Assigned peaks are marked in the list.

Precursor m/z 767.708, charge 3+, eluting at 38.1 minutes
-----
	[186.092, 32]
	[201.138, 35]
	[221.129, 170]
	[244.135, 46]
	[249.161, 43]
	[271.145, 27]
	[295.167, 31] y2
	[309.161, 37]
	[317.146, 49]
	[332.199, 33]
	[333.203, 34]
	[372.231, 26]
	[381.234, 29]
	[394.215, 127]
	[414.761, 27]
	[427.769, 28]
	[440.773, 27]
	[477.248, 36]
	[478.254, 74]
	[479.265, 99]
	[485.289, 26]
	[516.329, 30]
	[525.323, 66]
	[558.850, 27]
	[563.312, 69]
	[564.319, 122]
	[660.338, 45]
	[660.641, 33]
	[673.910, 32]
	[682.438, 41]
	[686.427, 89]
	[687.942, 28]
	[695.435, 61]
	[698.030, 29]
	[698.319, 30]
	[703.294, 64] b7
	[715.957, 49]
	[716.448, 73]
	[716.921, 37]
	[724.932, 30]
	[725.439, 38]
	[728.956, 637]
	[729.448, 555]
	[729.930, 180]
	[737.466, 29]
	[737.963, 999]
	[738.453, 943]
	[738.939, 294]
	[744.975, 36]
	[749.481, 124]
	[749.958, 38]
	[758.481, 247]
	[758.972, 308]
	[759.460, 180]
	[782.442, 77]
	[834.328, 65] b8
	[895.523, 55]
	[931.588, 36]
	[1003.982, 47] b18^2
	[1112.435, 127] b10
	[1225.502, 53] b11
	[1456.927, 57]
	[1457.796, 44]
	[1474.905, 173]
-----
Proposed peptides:
* STRGDADMYDLPKKEDALLY | 0.90
Chemical formula: C100H157N25O35S
Share of listed intensity explained: 5%
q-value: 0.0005
Source protein: Emerin (EMD, P50402)
Location: 66-85
Taxon: Homo sapiens
Order not shown by the fragments: S1-D7, Y9-D10, P12-L18, L19-Y20

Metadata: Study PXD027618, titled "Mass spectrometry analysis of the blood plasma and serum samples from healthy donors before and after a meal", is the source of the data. The sample was obtained from Homo sapiens. Experimental condition: material: blood serum; clinical group: healthy; extract: endogenous peptides (below 10 kDa ultrafiltrate, C18 desalted). These peptides were analyzed without prior protease digestion. Measurements were performed with Q Exactive HF as the instrument.